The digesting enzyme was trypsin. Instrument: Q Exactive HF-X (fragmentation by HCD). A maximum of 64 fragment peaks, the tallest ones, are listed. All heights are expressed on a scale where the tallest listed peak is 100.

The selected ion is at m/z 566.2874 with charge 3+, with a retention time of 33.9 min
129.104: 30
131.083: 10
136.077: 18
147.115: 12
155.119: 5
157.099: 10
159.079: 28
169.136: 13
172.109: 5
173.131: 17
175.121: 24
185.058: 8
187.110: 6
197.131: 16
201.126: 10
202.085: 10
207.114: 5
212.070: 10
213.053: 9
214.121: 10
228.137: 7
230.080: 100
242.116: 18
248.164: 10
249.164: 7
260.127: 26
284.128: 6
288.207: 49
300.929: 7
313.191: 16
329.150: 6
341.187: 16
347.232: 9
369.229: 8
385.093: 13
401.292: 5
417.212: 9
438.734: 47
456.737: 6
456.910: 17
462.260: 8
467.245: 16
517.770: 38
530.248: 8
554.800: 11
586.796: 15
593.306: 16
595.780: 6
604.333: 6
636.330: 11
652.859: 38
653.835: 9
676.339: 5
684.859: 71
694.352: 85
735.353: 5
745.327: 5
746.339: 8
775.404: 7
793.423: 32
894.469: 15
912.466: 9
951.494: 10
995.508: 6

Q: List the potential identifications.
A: DNVPVIM(ox)HDEKLDR (prob. 0.98)

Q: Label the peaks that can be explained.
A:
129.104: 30 [unknown]
131.083: 10 [unknown]
136.077: 18 [unknown]
147.115: 12 [unknown]
155.119: 5 [unknown]
157.099: 10 [unknown]
159.079: 28 [unknown]
169.136: 13 [unknown]
172.109: 5 [unknown]
173.131: 17 [unknown]
175.121: 24 [y1]
185.058: 8 [unknown]
187.110: 6 [unknown]
197.131: 16 [unknown]
201.126: 10 [unknown]
202.085: 10 [a2]
207.114: 5 [unknown]
212.070: 10 [b2-H2O]
213.053: 9 [b2-NH3]
214.121: 10 [unknown]
228.137: 7 [unknown]
230.080: 100 [b2]
242.116: 18 [unknown]
248.164: 10 [unknown]
249.164: 7 [unknown]
260.127: 26 [unknown]
284.128: 6 [unknown]
288.207: 49 [unknown]
300.929: 7 [unknown]
313.191: 16 [unknown]
329.150: 6 [b3]
341.187: 16 [unknown]
347.232: 9 [unknown]
369.229: 8 [unknown]
385.093: 13 [unknown]
401.292: 5 [unknown]
417.212: 9 [unknown]
438.734: 47 [unknown]
456.737: 6 [y7²⁺]
456.910: 17 [y11³⁺]
462.260: 8 [unknown]
467.245: 16 [unknown]
517.770: 38 [unknown]
530.248: 8 [unknown]
554.800: 11 [y9-CH4SO²⁺]
586.796: 15 [y9²⁺]
593.306: 16 [unknown]
595.780: 6 [unknown]
604.333: 6 [y10-CH4SO²⁺]
636.330: 11 [y10²⁺]
652.859: 38 [y11-CH4SO²⁺]
653.835: 9 [unknown]
676.339: 5 [y11-NH3²⁺]
684.859: 71 [y11²⁺]
694.352: 85 [unknown]
735.353: 5 [unknown]
745.327: 5 [unknown]
746.339: 8 [unknown]
775.404: 7 [y6]
793.423: 32 [unknown]
894.469: 15 [unknown]
912.466: 9 [y7]
951.494: 10 [unknown]
995.508: 6 [y8-CH4SO]